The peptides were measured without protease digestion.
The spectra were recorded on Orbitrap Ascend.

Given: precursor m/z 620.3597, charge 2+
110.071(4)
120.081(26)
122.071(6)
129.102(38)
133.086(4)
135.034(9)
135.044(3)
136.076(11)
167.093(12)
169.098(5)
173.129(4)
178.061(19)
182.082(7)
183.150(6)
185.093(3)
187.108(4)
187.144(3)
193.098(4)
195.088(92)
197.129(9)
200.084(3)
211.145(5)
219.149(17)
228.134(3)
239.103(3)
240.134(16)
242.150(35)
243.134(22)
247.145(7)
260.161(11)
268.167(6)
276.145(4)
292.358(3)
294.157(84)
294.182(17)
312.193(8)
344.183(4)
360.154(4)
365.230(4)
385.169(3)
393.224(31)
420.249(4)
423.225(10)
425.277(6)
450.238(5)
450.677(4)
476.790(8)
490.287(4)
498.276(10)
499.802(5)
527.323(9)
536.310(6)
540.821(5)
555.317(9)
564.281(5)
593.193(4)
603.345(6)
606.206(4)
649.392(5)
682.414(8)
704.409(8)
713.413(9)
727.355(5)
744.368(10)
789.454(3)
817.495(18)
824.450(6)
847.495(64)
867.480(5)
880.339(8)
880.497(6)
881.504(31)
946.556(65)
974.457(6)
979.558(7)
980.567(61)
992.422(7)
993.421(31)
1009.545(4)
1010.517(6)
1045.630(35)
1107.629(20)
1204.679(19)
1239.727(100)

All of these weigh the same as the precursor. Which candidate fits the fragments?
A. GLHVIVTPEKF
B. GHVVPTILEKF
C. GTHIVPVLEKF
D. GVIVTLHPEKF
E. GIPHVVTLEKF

Candidate B: GHVVPTILEKF. For the b and y ions, the match counts are 3 for A, 12 for B, 5 for C, 3 for D and 6 for E.

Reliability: 99%
Fragment annotation:
- imm(H), 110.071
- imm(F), 120.081
- a2+, 167.093
- b2+, 195.088
- b3-H2O+, 276.145
- b3+, 294.157
- y2+, 294.182
- internal PTI, 312.193
- a4+, 365.230
- b4+, 393.224
- y3+, 423.225
- internal PTIL, 425.277
- y4+, 536.310
- y5+, 649.392
- internal PTILEK, 682.414
- b7+, 704.409
- b8+, 817.495
- y7+, 847.495
- y8+, 946.556
- y9+, 1045.630